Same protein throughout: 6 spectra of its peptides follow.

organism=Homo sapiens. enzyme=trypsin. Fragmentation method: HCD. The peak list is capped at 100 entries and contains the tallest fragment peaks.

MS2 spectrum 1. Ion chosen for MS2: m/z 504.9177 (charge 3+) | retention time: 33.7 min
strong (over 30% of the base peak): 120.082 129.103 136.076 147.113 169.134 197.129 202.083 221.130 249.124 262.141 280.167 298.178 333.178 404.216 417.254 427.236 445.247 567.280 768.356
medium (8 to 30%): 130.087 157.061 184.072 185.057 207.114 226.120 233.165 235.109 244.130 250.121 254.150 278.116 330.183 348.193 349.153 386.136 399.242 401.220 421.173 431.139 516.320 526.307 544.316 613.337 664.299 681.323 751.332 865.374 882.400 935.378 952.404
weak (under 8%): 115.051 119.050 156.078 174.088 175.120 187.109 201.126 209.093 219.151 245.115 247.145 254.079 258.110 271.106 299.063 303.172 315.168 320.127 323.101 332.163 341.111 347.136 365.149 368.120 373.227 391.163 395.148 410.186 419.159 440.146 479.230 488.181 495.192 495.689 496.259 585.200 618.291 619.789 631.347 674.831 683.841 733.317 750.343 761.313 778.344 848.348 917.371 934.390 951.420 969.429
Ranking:
  PVTFVSNSNYAADK | very high, 99%
Peak identities: 404.22 is y4, 169.13 is a2, 445.25 is b4, 333.18 is y3, 567.28 is y5, 298.18 is b3, 280.17 is b3-H2O, 136.08 is Y immonium, 262.14 is y2, 427.24 is b4-H2O, 197.13 is b2, 249.12 is internal TF, 221.13 is internal TF-CO, 120.08 is F immonium, 147.11 is y1, 129.10 is y1-H2O, 202.08 is internal SN, 417.25 is a4, 768.36 is y7, 681.32 is y6, 130.09 is y1-NH3, 544.32 is b5, 664.30 is y6-NH3, 235.11 is internal YA, 516.32 is a5, 952.40 is y9-NH3, 751.33 is y7-NH3, 348.19 is internal VTF, 244.13 is y2-H2O, 526.31 is b5-H2O, 207.11 is internal YA-CO, 184.07 is internal SN-H2O, 865.37 is y8-NH3, 613.34 is b6-H2O, 421.17 is internal YAAD, 349.15 is internal NYA, 250.12 is internal NY-CO, 278.12 is internal NY, 882.40 is y8, 330.18 is internal VTF-H2O, 332.16 is y6-H2O++, 201.13 is internal VT, 969.43 is y9, 750.34 is y7-H2O, 951.42 is y9-H2O, 245.12 is y2-NH3, 219.15 is internal FV-CO, 187.11 is internal VS, 247.15 is internal FV, 631.35 is b6, 365.15 is internal SNY, 174.09 is internal SN-CO, 347.14 is internal SNY-H2O, 315.17 is y3-H2O, 258.11 is internal AAD

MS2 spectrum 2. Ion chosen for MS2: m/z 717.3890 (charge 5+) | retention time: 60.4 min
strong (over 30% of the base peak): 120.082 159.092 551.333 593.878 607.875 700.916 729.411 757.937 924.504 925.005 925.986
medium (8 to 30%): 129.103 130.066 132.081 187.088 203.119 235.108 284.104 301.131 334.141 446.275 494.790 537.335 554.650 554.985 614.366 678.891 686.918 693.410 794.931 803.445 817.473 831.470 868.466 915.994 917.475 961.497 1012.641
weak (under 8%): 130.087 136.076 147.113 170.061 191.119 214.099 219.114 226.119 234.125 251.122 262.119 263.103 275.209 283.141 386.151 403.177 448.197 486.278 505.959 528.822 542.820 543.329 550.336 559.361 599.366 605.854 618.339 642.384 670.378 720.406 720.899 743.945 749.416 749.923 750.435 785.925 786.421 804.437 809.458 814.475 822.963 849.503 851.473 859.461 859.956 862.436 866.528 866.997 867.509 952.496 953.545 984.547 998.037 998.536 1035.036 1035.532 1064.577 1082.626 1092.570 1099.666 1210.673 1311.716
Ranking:
  RRKYVVGELIWNFADFMTEQSPTRVLGNKK | very high, 99%
Peak identities: 757.94 is b12++, 607.88 is b10++, 120.08 is F immonium, 551.33 is b9++, 159.09 is W immonium, 925.01 is b15++ isotope, 729.41 is y13++, 925.99 is y16++, 700.92 is b11++, 924.50 is b15++, 494.79 is b8++, 794.93 is y14++, 129.10 is y1-H2O, 868.47 is y15++, 961.50 is y17++, 831.47 is b13++, 301.13 is internal WN, 678.89 is y12++, 554.99 is b13+++ isotope, 235.11 is internal DF-CO, 915.99 is b15-NH3++, 334.14 is internal FAD, 446.28 is y4, 614.37 is y11++, 917.48 is y16-NH3++, 554.65 is b13+++, 1099.67 is y10, 749.92 is b12-NH3++ isotope, 998.54 is b16++ isotope, 1035.53 is y18++ isotope, 550.34 is y10++, 749.42 is b12-NH3++, 786.42 is y14-NH3++, 147.11 is y1, 720.90 is y13-NH3++, 136.08 is Y immonium, 234.13 is internal NF-CO, 263.10 is internal DF, 998.04 is b16++, 859.96 is y15-NH3++, 599.37 is b10-NH3++, 867.00 is b14++, 605.85 is y11-NH3++, 785.93 is y14-H2O++, 130.09 is y1-NH3, 542.82 is b9-NH3++, 952.50 is y17-H2O++, 670.38 is y12-NH3++, 1035.04 is y18++, 275.21 is y2, 448.20 is internal WNF, 262.12 is internal NF, 486.28 is b8-NH3++, 859.46 is y15-H2O++, 720.41 is y13-H2O++, 191.12 is internal FA-CO, 219.11 is internal FA, 822.96 is b13-NH3++, 559.36 is y5

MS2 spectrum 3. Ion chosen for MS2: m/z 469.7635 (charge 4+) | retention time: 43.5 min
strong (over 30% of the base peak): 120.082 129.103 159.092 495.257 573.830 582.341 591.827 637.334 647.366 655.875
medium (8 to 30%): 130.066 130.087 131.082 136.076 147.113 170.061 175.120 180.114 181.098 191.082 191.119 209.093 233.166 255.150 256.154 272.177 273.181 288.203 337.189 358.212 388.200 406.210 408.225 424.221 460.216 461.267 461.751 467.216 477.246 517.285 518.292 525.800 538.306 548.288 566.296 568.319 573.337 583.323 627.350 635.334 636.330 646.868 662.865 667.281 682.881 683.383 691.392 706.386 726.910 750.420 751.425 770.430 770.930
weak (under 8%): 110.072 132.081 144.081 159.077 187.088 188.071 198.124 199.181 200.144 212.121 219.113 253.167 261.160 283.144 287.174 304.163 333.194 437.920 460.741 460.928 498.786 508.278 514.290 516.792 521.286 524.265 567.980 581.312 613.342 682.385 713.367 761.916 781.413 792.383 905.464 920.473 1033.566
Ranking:
  [Gln->pyro-Glu]-QPKSAAFLLRERYWK | very high, 99%
Peak identities: 120.08 is F immonium, 129.10 is y1-H2O, 655.88 is y9++, 495.26 is b5, 582.34 is y8++, 159.09 is W immonium, 573.83 is y8-NH3++, 647.37 is y9-NH3++, 691.39 is y10++, 181.10 is a2, 406.21 is b4-H2O, 424.22 is b4, 209.09 is b2, 477.25 is b5-H2O, 566.30 is b6, 646.87 is y9-H2O++, 130.09 is y1-NH3, 525.80 is y7++, 337.19 is b3, 770.93 is y12++ isotope, 233.17 is internal FL-CO, 517.29 is y7-NH3++, 461.75 is b9-NH3++, 683.38 is y10-NH3++ isotope, 573.34 is y8-H2O++, 770.43 is y12++, 682.88 is y10-NH3++, 358.21 is internal KSAA, 131.08 is internal SA-CO, 461.27 is y10+++, 147.11 is y1, 191.08 is b2-H2O, 136.08 is Y immonium, 548.29 is b6-H2O, 726.91 is y11++, 635.33 is y4-NH3, 191.12 is internal AF-CO, 713.37 is b7, 682.39 is b12-NH3++, 516.79 is y7-H2O++, 1033.57 is y7-NH3, 460.93 is b12+++, 159.08 is internal SA, 920.47 is y6-NH3, 761.92 is y12-NH3++, 219.11 is internal AF, 460.74 is y6-NH3++, 781.41 is y5, 287.17 is internal KSA, 261.16 is internal FL, 333.19 is y2

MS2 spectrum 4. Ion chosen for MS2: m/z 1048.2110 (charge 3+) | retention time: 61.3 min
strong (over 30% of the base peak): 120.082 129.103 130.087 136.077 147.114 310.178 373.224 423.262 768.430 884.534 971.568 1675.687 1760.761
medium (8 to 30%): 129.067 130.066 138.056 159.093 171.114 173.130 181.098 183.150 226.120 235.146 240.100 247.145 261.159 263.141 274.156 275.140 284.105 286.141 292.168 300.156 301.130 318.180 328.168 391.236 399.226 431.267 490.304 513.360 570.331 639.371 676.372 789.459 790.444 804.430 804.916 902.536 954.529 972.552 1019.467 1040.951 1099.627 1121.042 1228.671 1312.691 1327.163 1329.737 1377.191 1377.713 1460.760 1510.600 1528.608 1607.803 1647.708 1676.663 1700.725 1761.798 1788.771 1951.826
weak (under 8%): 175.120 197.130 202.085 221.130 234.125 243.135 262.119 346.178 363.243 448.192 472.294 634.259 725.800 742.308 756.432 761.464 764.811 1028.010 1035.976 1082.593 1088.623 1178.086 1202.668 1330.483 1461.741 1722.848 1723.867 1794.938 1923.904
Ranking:
  KYVVGELIWNFADFMTEQSPTRVLGNK | very high, 99%
Peak identities: 129.10 is y1-H2O, 120.08 is F immonium, 136.08 is Y immonium, 147.11 is y1, 130.09 is y1-NH3, 884.53 is y8, 373.22 is b3-H2O, 971.57 is y9, 159.09 is W immonium, 292.17 is b2, 1329.74 is y12, 902.54 is b8, 1121.04 is y19++, 391.24 is b3, 1099.63 is y10, 789.46 is b7, 300.16 is internal GEL, 490.30 is b4, 235.15 is internal YV-CO, 676.37 is b6, 431.27 is y4, 318.18 is y3, 275.14 is b2-NH3, 399.23 is internal VGEL, 301.13 is internal WN, 1460.76 is y13, 261.16 is y2, 274.16 is b2-H2O, 263.14 is internal YV, 1228.67 is y11, 954.53 is y9-NH3, 1327.16 is y23++, 171.11 is internal LG, 1312.69 is y12-NH3, 286.14 is internal VGE, 804.43 is y14++, 243.14 is internal EL, 472.29 is b4-H2O, 363.24 is a3, 761.46 is a7, 1028.01 is y18++, 1088.62 is b9, 1082.59 is y10-NH3, 262.12 is internal NF, 234.13 is internal NF-CO, 1202.67 is b10, 1722.85 is y15

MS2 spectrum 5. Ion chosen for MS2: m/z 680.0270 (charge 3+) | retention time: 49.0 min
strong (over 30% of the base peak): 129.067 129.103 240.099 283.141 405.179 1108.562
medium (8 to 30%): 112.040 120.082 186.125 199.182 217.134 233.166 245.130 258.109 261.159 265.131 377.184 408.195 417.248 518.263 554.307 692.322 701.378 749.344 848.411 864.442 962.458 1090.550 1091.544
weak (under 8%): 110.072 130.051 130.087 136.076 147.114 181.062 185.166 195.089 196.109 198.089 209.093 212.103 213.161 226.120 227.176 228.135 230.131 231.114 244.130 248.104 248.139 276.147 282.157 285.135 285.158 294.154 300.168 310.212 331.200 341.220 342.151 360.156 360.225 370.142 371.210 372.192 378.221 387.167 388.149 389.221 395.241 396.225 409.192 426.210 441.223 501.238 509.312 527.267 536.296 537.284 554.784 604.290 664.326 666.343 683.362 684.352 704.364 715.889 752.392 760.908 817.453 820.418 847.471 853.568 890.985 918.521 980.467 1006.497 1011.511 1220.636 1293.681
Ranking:
  [Acetyl]-SQFLINGKPFYFHGVNK | very high, 99%
Peak identities: 240.10 is b2-H2O, 1108.56 is y9, 129.10 is y1-H2O, 405.18 is b3, 258.11 is b2, 417.25 is y4, 554.31 is y5, 261.16 is y2, 186.13 is internal GK, 120.08 is F immonium, 701.38 is y6, 864.44 is y7, 199.18 is internal LI-CO, 692.32 is internal PFYFH, 1091.54 is y9-NH3, 408.20 is internal PFY, 377.18 is a3, 749.34 is internal PFYFHG, 518.26 is b4, 245.13 is internal PF, 217.13 is internal PF-CO, 554.78 is y9++, 300.17 is internal NGK, 227.18 is internal LI, 1011.51 is y8, 228.14 is internal IN, 760.91 is y13++, 110.07 is H immonium, 704.36 is y12++, 136.08 is Y immonium, 387.17 is b3-H2O, 147.11 is y1, 195.09 is internal HG, 285.14 is internal FH, 537.28 is y5-NH3, 244.13 is y2-NH3, 1293.68 is y11, 285.16 is internal ING, 501.24 is b4-NH3, 130.09 is y1-NH3, 130.05 is b1, 752.39 is y13-NH3++, 890.99 is y15++, 817.45 is y14++, 360.23 is y3, 684.35 is y6-NH3, 389.22 is internal QFL, 388.15 is b3-NH3, 341.22 is internal LIN

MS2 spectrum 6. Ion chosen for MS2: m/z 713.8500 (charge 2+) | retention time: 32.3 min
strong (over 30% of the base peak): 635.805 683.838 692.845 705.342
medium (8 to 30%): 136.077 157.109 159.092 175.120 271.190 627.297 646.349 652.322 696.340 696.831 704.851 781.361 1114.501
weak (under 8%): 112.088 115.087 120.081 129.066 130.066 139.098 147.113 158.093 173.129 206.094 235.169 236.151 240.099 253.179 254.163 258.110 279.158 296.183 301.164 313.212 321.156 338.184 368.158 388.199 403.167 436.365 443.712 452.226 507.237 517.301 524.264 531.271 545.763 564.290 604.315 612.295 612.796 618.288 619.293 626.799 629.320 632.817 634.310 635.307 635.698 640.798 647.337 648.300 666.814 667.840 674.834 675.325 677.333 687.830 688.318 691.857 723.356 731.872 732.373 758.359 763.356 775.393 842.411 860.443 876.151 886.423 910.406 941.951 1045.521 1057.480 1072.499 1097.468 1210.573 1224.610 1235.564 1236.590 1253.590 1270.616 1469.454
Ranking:
  RRGFEEQWYR | high, 90%
Peak identities: 705.34 is p-NH3++, 635.81 is y9++, 1114.50 is y8, 175.12 is y1, 652.32 is y4, 704.85 is p-H2O++, 781.36 is y5, 136.08 is Y immonium, 627.30 is y9-NH3++, 159.09 is W immonium, 646.35 is b5, 157.11 is y1-H2O, 886.42 is b7-NH3, 626.80 is b9++, 313.21 is b2, 629.32 is b5-NH3, 296.18 is b2-NH3, 1270.62 is y9, 1253.59 is y9-NH3, 240.10 is internal EQ-H2O, 1235.56 is b9-NH3, 758.36 is b6-NH3, 1072.50 is b8-NH3, 321.16 is y2-NH3, 524.26 is y3, 763.36 is y5-H2O, 1057.48 is y7, 775.39 is b6, 158.09 is y1-NH3, 634.31 is y4-H2O, 910.41 is y6, 1097.47 is y8-NH3, 452.23 is b7++, 258.11 is internal EQ, 618.29 is b9-NH3++, 338.18 is y2, 443.71 is b7-NH3++, 112.09 is R-NH3 immonium, 120.08 is F immonium, 507.24 is y3-NH3, 388.20 is b6++, 517.30 is b4

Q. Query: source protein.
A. Beta-glucuronidase (GUSB, P08236).

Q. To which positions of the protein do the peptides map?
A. RRGFEEQWYR (56-65), SQFLINGKPFYFHGVNK (334-350), PVTFVSNSNYAADK (478-491), RRKYVVGELIWNFADFMTEQSPTRVLGNKK (577-606), KYVVGELIWNFADFMTEQSPTRVLGNK (579-605), QPKSAAFLLRERYWK (614-628).

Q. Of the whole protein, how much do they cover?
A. A total of 86 of 651 residues (13%).